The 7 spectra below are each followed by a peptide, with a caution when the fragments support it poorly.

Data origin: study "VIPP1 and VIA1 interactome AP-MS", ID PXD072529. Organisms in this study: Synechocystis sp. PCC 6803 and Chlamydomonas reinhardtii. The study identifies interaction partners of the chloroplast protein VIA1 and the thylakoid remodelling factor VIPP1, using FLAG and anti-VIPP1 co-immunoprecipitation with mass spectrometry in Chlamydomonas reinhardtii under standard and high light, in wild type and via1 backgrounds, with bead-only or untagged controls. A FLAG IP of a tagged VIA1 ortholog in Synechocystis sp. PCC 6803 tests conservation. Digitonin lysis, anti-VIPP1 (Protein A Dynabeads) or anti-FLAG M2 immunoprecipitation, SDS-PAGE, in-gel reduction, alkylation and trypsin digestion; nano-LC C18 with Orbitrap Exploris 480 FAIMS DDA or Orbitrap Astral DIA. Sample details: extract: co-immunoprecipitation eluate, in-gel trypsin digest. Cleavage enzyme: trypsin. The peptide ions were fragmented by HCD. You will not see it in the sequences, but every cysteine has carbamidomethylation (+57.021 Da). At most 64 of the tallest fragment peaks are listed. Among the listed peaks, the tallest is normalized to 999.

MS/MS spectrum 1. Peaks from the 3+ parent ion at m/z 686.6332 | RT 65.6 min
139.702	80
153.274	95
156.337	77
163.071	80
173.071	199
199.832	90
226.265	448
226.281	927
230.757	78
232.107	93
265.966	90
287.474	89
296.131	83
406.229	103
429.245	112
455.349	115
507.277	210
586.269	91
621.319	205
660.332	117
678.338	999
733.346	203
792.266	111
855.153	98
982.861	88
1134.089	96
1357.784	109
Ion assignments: no ion series assigned
Call: unassigned

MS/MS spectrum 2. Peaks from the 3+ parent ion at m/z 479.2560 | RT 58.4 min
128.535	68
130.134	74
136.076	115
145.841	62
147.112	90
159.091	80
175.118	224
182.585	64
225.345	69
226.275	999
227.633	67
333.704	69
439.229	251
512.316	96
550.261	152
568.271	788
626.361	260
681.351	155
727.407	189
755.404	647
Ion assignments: no ion series assigned
Call: none found

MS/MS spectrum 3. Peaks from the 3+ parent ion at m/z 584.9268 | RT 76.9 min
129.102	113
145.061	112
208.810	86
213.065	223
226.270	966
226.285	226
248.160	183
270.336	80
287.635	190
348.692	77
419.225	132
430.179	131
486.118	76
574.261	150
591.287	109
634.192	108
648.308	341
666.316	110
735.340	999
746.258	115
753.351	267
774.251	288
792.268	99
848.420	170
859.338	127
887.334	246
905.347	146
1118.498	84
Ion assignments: no ion series assigned
Call: unknown

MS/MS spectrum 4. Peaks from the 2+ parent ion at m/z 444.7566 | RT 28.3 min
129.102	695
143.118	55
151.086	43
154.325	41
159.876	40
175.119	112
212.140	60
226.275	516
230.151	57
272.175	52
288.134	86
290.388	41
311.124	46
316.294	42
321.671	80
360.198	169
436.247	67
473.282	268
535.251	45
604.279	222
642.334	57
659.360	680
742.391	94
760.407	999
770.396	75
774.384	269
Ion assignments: 175.12: y1, 659.36: y5, 760.41: y6, 230.15: b2, 642.33: y5-NH3, 321.67: y5-NH3++, 742.39: y6-H2O, 212.14: b2-H2O, 436.25: precursor-NH3++
Call: KTLSFHR, probability 0.60

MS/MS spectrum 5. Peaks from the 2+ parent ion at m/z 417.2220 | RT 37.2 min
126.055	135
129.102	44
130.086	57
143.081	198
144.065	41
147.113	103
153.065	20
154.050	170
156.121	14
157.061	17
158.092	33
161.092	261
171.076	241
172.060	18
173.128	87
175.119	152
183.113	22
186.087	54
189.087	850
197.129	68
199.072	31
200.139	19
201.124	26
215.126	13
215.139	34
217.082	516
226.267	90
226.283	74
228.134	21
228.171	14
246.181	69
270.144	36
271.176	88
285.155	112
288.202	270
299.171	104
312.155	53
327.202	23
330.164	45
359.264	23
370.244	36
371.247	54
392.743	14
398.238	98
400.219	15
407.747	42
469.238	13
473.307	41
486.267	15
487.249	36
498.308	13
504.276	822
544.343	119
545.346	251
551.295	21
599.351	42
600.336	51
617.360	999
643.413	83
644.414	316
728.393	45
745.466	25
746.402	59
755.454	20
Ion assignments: no ion series assigned
Call: none found

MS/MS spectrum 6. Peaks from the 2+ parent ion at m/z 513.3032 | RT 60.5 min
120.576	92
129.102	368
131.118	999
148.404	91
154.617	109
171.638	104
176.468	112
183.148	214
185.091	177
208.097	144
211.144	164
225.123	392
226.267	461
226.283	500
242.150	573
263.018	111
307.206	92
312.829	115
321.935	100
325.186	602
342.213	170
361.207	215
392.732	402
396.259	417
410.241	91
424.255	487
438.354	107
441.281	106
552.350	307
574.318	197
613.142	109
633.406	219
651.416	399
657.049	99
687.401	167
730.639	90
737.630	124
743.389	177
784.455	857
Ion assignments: no ion series assigned
Call: no confident match

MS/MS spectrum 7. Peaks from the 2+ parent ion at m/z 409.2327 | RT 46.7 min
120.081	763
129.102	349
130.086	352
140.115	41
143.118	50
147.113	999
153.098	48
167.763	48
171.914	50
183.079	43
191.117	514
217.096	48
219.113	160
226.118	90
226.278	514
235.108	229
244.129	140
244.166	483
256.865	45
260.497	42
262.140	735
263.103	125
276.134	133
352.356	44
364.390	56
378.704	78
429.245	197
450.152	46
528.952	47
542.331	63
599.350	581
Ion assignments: no ion series assigned
Call: none found